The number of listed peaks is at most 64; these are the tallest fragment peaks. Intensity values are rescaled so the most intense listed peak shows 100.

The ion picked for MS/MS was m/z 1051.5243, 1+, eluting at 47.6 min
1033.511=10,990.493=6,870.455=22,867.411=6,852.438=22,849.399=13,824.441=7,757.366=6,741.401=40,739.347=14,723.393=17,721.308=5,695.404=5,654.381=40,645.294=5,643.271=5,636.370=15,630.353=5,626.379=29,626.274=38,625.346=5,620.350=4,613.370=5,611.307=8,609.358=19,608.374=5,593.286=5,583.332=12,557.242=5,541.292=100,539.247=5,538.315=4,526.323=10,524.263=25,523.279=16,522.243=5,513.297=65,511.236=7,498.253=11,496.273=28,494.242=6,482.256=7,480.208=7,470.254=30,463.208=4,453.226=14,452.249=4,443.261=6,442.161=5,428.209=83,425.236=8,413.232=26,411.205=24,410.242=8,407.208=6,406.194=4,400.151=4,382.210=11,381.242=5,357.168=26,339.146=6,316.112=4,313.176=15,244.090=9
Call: ALQDLLSEY (0.99)
Modified residues: none; Mass error: -6.0 ppm; Cleavages seen: 7 of 8; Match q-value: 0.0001; Order not shown by the fragments: A1-L2
Annotation: y4 511.236, y6 739.347, y7 867.411, b3 313.176, b4 428.209, b5 541.292, b6 654.381, b7 741.401, b8 870.455, y7-H2O 849.399, b5-H2O 523.279, b5-NH3 524.263, b6-H2O 636.370, b7-H2O 723.393, b8-H2O 852.438, a5 513.297, a6 626.379, precursor-H2O 1033.511, internal-QD 244.090, internal-LQD 357.168, internal-LQDL 470.254

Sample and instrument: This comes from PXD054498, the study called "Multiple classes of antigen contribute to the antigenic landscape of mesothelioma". The material is from Homo sapiens. The sample: material: pleural effusion cells; clinical group: epithelioid malignant pleural mesothelioma; extract: HLA class I peptides (W6/32 immunoprecipitation). Digestion protocol: none (no protease). Instrument of acquisition: Bruker Daltonics timsTOF series.